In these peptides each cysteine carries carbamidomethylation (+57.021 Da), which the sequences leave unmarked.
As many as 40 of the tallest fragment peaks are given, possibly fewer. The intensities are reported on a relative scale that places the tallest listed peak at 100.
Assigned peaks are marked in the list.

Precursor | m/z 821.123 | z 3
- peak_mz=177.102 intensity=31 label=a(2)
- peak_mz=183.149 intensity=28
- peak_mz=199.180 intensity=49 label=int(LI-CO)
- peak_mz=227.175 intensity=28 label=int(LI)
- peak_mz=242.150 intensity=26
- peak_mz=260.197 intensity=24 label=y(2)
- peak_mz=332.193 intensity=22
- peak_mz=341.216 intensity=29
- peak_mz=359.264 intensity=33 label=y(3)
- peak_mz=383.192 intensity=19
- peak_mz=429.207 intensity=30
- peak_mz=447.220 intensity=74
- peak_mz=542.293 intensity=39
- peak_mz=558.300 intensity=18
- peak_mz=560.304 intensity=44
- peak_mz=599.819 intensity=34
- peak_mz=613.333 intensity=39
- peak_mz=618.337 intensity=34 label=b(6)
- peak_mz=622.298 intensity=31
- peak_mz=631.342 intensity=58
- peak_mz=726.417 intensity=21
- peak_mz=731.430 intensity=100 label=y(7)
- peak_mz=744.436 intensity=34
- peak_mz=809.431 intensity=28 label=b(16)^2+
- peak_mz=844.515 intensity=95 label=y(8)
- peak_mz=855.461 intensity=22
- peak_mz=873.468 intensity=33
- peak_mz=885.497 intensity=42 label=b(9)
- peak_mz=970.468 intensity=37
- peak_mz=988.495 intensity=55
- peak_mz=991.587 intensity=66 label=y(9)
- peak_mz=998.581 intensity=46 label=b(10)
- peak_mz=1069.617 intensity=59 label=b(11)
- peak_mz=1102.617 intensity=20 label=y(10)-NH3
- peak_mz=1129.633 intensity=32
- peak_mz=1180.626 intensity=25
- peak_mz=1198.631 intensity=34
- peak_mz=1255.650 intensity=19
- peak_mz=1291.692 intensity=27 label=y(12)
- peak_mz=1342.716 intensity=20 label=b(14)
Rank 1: GFGTVRPGLIATGDQFISDAVVLK
Certainty: 90%
Mods: none; Elemental formula: C112H181N29O33; Calculated mass: 2460.3377 Da; Matched intensity: 47%; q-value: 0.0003; Precursor neutral mass: 2460.347 Da; Order taken from the database: G1-R6, P7-L9, G13-D14, S18-V21, L23-K24

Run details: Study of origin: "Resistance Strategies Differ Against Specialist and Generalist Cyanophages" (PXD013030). Sample conditions: organism: Synechococcus; treatment: cyanophage infection. The sample was digested using trypsin. Mass spectrometer Q Exactive, fragmentation HCD.